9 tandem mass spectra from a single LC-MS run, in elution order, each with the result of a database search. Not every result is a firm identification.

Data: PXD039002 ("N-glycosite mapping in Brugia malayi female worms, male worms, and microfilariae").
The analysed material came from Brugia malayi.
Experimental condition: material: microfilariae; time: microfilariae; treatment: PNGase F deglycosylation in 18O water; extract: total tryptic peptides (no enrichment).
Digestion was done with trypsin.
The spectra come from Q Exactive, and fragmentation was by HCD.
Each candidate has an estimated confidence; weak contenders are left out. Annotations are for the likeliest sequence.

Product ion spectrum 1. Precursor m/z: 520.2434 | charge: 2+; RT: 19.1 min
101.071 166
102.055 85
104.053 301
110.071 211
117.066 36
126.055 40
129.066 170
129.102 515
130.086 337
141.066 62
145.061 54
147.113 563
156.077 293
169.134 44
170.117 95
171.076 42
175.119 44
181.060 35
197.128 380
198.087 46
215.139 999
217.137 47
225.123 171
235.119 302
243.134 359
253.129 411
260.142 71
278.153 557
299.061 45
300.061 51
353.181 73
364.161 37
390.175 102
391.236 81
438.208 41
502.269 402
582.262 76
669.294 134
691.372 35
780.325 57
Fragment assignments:
156.077	y1
253.129	y2
438.208	y4
582.262	y6
669.294	y7
243.134	b2
235.119	y2-H2O
364.161	y3-NH3
780.325	y8-NH3
390.175	y8-H2O^2
225.123	b2-H2O
353.181	b3-H2O
102.055	a1
215.139	a2
117.066	internal-SG-CO
145.061	internal-SG
101.071	imm Q
110.071	imm H
Ranking:
1. EIQSGSGQPH: secure, 99%
Calculated monoisotopic mass: 1038.4730 Da; Cleavages seen: 6 of 9; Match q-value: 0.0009; Source protein: Bm7169, isoform g; Bm7169, isoform h (Bm7169, A0A4E9FUD2)

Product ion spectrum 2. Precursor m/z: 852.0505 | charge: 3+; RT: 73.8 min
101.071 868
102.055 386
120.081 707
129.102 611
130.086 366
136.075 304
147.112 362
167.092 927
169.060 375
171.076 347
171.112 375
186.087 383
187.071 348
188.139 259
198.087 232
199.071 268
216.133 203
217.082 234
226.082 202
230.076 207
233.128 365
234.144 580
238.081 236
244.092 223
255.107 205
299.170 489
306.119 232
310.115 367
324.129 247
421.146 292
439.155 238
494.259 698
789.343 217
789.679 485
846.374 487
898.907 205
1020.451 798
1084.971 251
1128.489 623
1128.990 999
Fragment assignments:
147.112	y1
234.144	y2
494.259	y4
898.907	y14^2
1020.451	y17^2
1084.971	y18^2
1128.489	y19^2
171.112	b2
299.170	b3
129.102	y1-H2O
130.086	y1-NH3
216.133	y2-H2O
846.374	parent-NH3^3
226.082	internal-EGG-H2O
244.092	internal-EGG
421.146	internal-EH(cam)D-H2O
439.155	internal-EH(cam)D
101.071	imm Q
102.055	imm E
120.081	imm F
136.075	imm Y
1128.990	y19^2 isotope
Ranking:
1. IGQSEGGENDVFIEH(cam)DEFPYSK: outside chance, 30%

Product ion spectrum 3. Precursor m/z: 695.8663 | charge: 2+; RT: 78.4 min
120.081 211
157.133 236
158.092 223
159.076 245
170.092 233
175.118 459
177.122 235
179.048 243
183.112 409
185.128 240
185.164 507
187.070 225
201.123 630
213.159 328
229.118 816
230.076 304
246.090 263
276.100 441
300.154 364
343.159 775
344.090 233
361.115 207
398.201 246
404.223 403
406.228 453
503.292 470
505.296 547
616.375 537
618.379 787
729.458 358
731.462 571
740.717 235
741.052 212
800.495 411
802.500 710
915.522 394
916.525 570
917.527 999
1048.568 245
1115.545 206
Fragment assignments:
175.118	y1
404.223	y4
503.292	y5
616.375	y6
729.458	y7
800.495	y8
915.522	y9
229.118	b2
343.159	b3
158.092	y1-NH3
201.123	a2
300.154	internal-DAL
361.115	internal-DNM
916.525	y9 isotope
917.527	y9 2nd isotope
Ranking:
1. LDNMDALLVTGAR selected as M+2: secure, 99%
Calculated monoisotopic mass: 1387.7129 Da; Cleavages seen: 9 of 12; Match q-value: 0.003; Source protein: Bm7619 (Bm7619, A0A0H5SCY5)

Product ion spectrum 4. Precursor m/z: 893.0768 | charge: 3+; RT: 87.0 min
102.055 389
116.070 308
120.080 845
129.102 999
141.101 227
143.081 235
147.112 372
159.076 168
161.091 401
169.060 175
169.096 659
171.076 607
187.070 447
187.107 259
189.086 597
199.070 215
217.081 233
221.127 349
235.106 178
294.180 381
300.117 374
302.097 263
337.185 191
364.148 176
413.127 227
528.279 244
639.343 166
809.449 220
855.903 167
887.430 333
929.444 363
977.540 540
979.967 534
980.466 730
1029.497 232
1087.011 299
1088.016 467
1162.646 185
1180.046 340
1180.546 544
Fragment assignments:
147.112	y1
294.180	y2
221.127	y3^2
528.279	y4
809.449	y7
977.540	y9
1162.646	y11
639.343	y12^2
855.903	y16^2
929.444	y17^2
979.967	y18^2
1029.497	y19^2
1087.011	y20^2
1180.046	y22^2
189.086	b2
129.102	y1-H2O
171.076	b2-H2O
300.117	b3-H2O
161.091	a2
141.101	internal-PA-CO
159.076	internal-SA
169.060	internal-EG-H2O
169.096	internal-PA
187.070	internal-EG
199.070	internal-SE-H2O
217.081	internal-SE
235.106	internal-SF
302.097	internal-GED
337.185	internal-PAPA
364.148	internal-TFD
102.055	imm E
120.080	imm F
980.466	y18^2 isotope
1180.546	y22^2 isotope
Ranking:
1. TSEGEDVTFDC(cam)SAN(deam)GKPAPAISFFK selected as M+1: probable, 90%
Calculated monoisotopic mass: 2675.2061 Da; Cleavages seen: 15 of 24

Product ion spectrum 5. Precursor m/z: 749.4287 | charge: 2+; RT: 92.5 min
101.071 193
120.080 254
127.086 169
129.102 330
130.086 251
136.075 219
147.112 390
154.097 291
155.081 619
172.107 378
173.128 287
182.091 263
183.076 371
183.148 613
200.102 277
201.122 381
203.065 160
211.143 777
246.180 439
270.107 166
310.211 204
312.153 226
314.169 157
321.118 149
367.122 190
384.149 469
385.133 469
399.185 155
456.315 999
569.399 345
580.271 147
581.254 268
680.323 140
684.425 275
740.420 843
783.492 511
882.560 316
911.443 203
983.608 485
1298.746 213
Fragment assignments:
147.112	y1
246.180	y2
456.315	y4
569.399	y5
684.425	y6
783.492	y7
882.560	y8
983.608	y9
1298.746	y12
200.102	b2
129.102	y1-H2O
130.086	y1-NH3
182.091	b2-H2O
183.076	b2-NH3
270.107	b3-NH3
384.149	b4-H2O
385.133	b4-NH3
911.443	b9-H2O
101.071	a1
172.107	a2
740.420	parent-H2O^2
173.128	internal-TV-CO
183.148	internal-LP-CO
201.122	internal-TV
203.065	internal-SD
211.143	internal-LP
310.211	internal-PLV
314.169	internal-VVD
Ranking:
1. QASDLTVVDLPLVK: secure, 99%
Calculated monoisotopic mass: 1496.8450 Da; Cleavages seen: 9 of 13; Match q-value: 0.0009; Source protein: Adenosine 5'-monophosphoramidase HINT3 (bma-hint-3, A0A0I9N5X2)

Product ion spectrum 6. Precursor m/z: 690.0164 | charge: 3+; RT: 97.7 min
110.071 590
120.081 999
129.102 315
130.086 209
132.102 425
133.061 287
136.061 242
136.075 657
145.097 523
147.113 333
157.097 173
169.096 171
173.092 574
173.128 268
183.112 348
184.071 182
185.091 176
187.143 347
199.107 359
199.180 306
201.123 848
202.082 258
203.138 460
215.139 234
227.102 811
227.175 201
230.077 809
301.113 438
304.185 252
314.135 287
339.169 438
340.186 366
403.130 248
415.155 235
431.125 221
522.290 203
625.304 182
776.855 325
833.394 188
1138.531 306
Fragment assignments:
132.102	y1
203.138	y2
304.185	y3
230.077	b2
301.113	b3
415.155	b4
1138.531	b11
776.855	b15^2
833.394	b16^2
202.082	a2
314.135	internal-SPE
340.186	internal-PEL
625.304	internal-PATHAF
110.071	imm H
120.081	imm F
Ranking:
1. NDANPATHAFVTSPELVTAL: probable, 90%
Calculated monoisotopic mass: 2067.0273 Da; Cleavages seen: 9 of 19; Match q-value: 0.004; Source protein: Aconitate hydratase, mitochondrial (bma-aco-2.5, A0A0J9Y9D6)

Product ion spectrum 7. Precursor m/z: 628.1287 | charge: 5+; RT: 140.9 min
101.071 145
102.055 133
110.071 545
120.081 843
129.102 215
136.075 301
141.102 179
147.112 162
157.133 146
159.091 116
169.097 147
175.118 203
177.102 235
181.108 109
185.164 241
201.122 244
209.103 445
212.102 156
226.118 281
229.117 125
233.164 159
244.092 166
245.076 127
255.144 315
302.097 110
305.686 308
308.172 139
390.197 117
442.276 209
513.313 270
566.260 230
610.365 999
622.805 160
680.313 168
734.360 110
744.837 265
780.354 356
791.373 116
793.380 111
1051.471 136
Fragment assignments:
175.118	y1
442.276	y4
513.313	y5
610.365	y6
305.686	y6^2
209.103	b2
308.172	b3
791.373	b8
566.260	b11^2
622.805	b12^2
680.313	b13^2
744.837	b14^2
780.354	b15^2
1051.471	b20^2
255.144	y2-NH3
181.108	a2
141.102	internal-PA-CO
169.097	internal-PA
201.122	internal-VT
212.102	internal-PN
226.118	internal-PAG
229.117	internal-LD
244.092	internal-NE
245.076	internal-DE
302.097	internal-DAD
101.071	imm Q
102.055	imm E
110.071	imm H
Ranking:
1. AHVTGHTSPNELDEALQDADIVVIPAGLPR selected as M+1: probable, 90%
Calculated monoisotopic mass: 3134.5996 Da; Cleavages seen: 13 of 29; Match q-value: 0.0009; Source protein: Malate dehydrogenase (bma-mdh-2, A0A0H5SP26)

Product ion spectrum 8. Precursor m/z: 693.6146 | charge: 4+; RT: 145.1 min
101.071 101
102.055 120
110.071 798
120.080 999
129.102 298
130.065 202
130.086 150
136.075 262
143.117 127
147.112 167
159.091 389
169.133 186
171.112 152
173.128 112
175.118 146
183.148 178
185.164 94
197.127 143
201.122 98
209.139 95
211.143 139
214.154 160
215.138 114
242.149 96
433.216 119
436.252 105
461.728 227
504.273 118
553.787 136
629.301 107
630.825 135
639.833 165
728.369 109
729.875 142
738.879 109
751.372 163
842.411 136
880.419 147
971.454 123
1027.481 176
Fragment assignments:
147.112	y1
842.411	y7
971.454	y8
629.301	b6
728.369	b7
433.216	b8^2
461.728	b9^2
553.787	b11^2
639.833	b13^2
738.879	b15^2
129.102	y1-H2O
130.086	y1-NH3
630.825	b13-H2O^2
729.875	b15-H2O^2
143.117	internal-GI-CO
171.112	internal-GI
183.148	internal-PL-CO
211.143	internal-PL
242.149	internal-GIA
102.055	imm E
110.071	imm H
120.080	imm F
Ranking:
1. SGSHLFVHGIAATPTPLLEGLC(cam)EHVK selected as M+1: probable, 90%
Calculated monoisotopic mass: 2769.4272 Da; Cleavages seen: 10 of 25; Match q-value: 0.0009; Source protein: Acetyl-CoA hydrolase/transferase C-terminal domain-containing protein (bma-acer-1.1, A0A0H5S8H0)

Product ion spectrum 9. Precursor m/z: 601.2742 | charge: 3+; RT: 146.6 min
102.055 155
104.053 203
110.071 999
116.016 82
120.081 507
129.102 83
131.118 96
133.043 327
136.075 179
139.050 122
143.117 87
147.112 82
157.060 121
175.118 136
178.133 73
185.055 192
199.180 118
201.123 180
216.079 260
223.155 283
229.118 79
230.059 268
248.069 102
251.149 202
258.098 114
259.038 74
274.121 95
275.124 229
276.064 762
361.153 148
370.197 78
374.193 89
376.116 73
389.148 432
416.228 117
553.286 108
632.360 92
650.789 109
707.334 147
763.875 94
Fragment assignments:
416.228	y3
553.286	y4
650.789	y10^2
707.334	y11^2
763.875	y12^2
276.064	b2
389.148	b3
133.043	a1
248.069	a2
361.153	a3
201.123	internal-DI-CO
223.155	internal-HI-CO
229.118	internal-DI
251.149	internal-HI
274.121	internal-IC(cam)
275.124	internal-HH
374.193	internal-VHH
376.116	internal-MED
102.055	imm E
104.053	imm M
110.071	imm H
120.081	imm F
Ranking:
1. C(cam)DIIC(cam)MEDLVHHIF: probable, 85%
Calculated monoisotopic mass: 1800.7997 Da; Cleavages seen: 5 of 13; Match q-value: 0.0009; Source protein: Large ribosomal subunit protein uL30 (bma-rpl-7, A0A0I9N3I6)